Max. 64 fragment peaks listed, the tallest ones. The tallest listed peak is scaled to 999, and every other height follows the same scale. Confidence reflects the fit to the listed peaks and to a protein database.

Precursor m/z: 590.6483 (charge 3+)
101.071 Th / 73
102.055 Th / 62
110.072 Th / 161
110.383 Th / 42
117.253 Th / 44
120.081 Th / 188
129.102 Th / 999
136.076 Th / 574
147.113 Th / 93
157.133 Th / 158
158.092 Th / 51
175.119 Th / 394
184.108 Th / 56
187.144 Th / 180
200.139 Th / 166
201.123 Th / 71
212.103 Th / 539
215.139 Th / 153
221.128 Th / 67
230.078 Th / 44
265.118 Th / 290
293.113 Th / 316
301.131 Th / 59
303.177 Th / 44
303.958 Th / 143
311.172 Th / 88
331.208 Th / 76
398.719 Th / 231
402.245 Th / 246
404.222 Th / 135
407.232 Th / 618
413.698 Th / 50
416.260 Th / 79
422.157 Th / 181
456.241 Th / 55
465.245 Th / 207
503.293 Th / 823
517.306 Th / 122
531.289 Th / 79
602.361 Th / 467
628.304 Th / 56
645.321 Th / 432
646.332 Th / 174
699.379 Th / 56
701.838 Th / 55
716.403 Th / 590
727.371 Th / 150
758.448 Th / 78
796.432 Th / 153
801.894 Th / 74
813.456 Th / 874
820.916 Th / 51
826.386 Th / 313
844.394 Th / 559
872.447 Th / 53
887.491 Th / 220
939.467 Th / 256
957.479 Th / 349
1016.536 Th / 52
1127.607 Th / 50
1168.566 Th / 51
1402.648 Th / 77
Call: LTQYHGGSLPNVSQLR, secure
PTMs: none
Elemental formula: C77H124N24O24
Precursor error: +0.6 ppm
Intensity explained: 60%
Bonds covered: 9 of 15
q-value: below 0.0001
Protein match: CREB-regulated transcription coactivator 3 (Crtc3, Q91X84)
Position in protein: 55-70
Protein's organism: Mus musculus
Order not fixed by the main ion series: L1-T2, Q3-H5, G6-S8, Q14-L15
Fragment ions:
175.119 y1
416.260 y3
503.293 y4
602.361 y5
716.403 y6
813.456 y7
407.232 y7^2
1127.607 y11
215.139 b2
844.394 b8
957.479 b9
1168.566 b11
158.092 y1-NH3
699.379 y6-NH3
796.432 y7-NH3
398.719 y7-NH3^2
826.386 b8-H2O
413.698 b8-H2O^2
939.467 b9-H2O
187.144 a2
184.108 int. PN-CO
201.123 int. SL
212.103 int. PN
301.131 int. YH
311.172 int. PNV
101.071 Imm-Q
110.072 Imm-H
136.076 Imm-Y

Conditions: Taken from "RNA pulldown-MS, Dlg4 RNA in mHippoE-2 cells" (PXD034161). The origin of the sample is Mus musculus. Sample conditions: strain: mHippoE-2; material: hippocampal cell line lysate; extract: RNA pulldown, streptavidin-agarose, biotin elution. The peptides come from proteins digested with trypsin. Data acquired on Q Exactive HF.